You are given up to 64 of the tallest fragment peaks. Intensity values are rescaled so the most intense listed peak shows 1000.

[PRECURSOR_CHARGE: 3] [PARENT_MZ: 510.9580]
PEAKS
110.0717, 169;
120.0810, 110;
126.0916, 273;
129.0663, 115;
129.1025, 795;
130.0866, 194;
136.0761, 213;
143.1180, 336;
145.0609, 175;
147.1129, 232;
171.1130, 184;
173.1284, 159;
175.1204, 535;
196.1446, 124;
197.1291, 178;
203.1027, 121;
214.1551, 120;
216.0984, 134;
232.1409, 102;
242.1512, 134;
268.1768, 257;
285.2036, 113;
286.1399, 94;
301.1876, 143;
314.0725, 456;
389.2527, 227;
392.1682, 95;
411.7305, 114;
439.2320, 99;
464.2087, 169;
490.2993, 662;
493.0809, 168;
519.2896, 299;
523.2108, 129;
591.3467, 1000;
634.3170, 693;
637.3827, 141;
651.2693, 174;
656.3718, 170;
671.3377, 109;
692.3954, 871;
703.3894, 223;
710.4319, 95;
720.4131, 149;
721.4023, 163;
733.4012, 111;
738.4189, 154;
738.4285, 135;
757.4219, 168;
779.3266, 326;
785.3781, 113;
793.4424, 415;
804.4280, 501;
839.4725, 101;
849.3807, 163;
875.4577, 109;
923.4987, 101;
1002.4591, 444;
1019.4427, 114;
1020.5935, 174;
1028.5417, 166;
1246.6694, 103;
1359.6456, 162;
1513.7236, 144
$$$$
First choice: KRPPTGTTTTTTIR
Probability correct: 0.99
Calculated monoisotopic mass: 1529.8526 Da; Share of listed intensity explained: 35%; Cleavages seen: 8 of 13; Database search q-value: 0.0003; Protein match: Nucleolar protein NET1 (NET1, P47035); Position in protein: 188-201; Species: Saccharomyces cerevisiae; Precursor neutral mass: 1529.852 Da; Order not shown by the fragments: K1-R2, P3-G6, T12-I13
Fragment matches: 175.12: y1; 268.18: b2-NH3; 285.20: b2; 389.25: y3; 411.73: b8-NH3++; 439.23: y8-NH3++; 490.30: y4; 591.35: y5; 637.38: b6; 692.40: y6; 710.43: a7; 720.41: b7-H2O; 721.40: b7-NH3; 738.43: b7; 793.44: y7; 839.47: b8; 923.50: b9-NH3; 1246.67: y12

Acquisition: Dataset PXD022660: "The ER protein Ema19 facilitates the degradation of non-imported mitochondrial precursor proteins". The study's record names Chlamydomonas reinhardtii and Saccharomyces cerevisiae. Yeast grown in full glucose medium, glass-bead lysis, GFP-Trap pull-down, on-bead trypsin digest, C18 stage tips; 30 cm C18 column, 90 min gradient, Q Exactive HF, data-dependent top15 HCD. Recorded for this sample: material: cell lysate; medium: full medium with 2% glucose; extract: GFP-Trap co-immunoprecipitation, on-bead tryptic digest. The protein sample was treated with trypsin for digestion. Acquisition instrument: Q Exactive HF. Fragment m/z values are singly charged equivalents where a charge could be assigned, and as recorded otherwise.